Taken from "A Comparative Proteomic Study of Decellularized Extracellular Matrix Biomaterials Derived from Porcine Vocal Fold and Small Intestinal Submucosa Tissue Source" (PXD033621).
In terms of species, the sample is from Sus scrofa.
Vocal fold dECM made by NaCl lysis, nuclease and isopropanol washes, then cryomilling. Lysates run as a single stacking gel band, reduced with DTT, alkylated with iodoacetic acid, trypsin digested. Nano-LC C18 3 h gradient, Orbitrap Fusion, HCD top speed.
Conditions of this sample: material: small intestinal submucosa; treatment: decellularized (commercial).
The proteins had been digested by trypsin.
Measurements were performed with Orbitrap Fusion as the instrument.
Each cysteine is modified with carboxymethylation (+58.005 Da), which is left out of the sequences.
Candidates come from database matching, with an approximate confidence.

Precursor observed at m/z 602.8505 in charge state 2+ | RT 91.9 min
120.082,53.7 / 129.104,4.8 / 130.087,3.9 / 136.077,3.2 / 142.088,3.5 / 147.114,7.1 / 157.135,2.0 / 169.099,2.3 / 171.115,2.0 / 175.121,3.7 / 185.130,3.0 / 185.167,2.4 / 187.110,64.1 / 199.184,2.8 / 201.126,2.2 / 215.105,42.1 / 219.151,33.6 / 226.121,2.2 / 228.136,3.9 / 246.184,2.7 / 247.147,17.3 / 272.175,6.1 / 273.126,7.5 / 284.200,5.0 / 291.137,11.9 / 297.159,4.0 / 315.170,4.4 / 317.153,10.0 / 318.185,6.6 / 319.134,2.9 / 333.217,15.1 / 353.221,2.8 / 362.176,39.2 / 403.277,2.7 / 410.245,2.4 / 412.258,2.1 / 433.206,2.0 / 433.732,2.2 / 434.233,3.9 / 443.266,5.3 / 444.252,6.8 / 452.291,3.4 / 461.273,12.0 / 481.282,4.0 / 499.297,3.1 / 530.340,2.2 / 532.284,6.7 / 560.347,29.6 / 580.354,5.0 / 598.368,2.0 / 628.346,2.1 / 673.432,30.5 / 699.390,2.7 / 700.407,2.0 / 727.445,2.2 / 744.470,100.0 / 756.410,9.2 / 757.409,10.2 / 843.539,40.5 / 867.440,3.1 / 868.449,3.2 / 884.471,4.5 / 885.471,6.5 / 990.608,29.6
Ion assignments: y1 +K = 147.114; y2 +V = 246.184; y3 +S = 333.217; y4 +Q = 461.273; y5 +V = 560.347; y6 +I = 673.432; y7 +A = 744.470; y8 +V = 843.539; y9 +F = 990.608; b2 +DV = 215.105; b3 +F = 362.176; b5 +VA = 532.284; y1-H2O = 129.104; y1-NH3 = 130.087; y4-H2O = 443.266; y4-NH3 = 444.252; y7-NH3 = 727.445; a2 = 187.110; internal AI-CO = 157.135; internal VA = 171.115; internal AI = 185.130; internal VF-CO = 219.151; internal VQ = 228.136; internal VF = 247.147; internal VAI = 284.200; internal VQS-H2O = 297.159; internal VQS = 315.170; internal FVA = 318.185; internal AIVQ = 412.258; Imm-F = 120.082
Likeliest peptide: DVFVAIVQSVK (prob. 0.99)
Modifications: none
Chemical formula: C56H93N13O16
Calculated monoisotopic mass: 1203.6863 Da
Share of listed intensity explained: 81%
Backbone bonds with an ion: 9 of 10
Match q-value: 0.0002
Order taken from the database: D1-V2